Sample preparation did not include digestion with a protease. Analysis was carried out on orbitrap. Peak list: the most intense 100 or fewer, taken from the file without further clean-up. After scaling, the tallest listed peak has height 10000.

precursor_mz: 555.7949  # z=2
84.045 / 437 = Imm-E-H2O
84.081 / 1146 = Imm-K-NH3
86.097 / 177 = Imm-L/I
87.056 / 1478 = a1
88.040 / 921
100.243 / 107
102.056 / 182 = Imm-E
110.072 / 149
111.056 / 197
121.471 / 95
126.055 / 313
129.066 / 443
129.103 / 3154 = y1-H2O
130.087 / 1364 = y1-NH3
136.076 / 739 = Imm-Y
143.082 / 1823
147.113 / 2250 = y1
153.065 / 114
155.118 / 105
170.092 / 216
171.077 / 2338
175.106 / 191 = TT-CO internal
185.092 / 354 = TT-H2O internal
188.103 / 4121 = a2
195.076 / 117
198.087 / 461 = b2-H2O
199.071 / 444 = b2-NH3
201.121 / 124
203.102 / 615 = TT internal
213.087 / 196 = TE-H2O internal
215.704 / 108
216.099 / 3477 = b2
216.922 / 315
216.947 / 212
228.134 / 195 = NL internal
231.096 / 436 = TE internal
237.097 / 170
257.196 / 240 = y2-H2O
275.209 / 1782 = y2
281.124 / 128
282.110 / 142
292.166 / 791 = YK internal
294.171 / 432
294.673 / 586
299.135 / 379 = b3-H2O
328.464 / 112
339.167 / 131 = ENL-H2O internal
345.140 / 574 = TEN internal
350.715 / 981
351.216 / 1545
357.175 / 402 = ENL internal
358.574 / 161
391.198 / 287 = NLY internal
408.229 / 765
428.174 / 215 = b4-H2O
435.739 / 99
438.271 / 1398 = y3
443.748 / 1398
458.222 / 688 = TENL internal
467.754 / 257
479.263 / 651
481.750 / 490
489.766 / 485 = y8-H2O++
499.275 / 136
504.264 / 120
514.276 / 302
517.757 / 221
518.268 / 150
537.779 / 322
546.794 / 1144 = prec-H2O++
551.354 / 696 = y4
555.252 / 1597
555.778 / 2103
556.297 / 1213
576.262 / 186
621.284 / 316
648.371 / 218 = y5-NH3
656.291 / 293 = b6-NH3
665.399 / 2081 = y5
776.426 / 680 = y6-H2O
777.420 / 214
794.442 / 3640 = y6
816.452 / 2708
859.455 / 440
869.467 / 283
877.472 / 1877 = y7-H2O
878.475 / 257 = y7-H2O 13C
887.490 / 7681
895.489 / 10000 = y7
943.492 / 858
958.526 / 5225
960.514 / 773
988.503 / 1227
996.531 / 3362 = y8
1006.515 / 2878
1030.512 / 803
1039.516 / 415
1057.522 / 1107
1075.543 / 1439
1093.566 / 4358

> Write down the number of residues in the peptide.
Its length is 9 residues.

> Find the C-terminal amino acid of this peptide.
Residue: lysine (K).

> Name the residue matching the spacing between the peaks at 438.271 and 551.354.
Between the peaks lies a gap of 113.083, matching leucine or isoleucine (L/I), for which the residue mass is 113.084.

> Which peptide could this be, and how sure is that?
NTTENLYKK
Assignment confidence: 99%

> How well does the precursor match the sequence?
Against the calculated m/z of 555.7931, the error is +3.2 ppm.

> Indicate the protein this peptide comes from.
WASH complex subunit 1 (WASHC1, A8K0Z3), residues 177 to 185; it is shared, with other genes numbering 3.

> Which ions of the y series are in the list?
y1, y2, y3, y4, y5, y6, y7 and y8.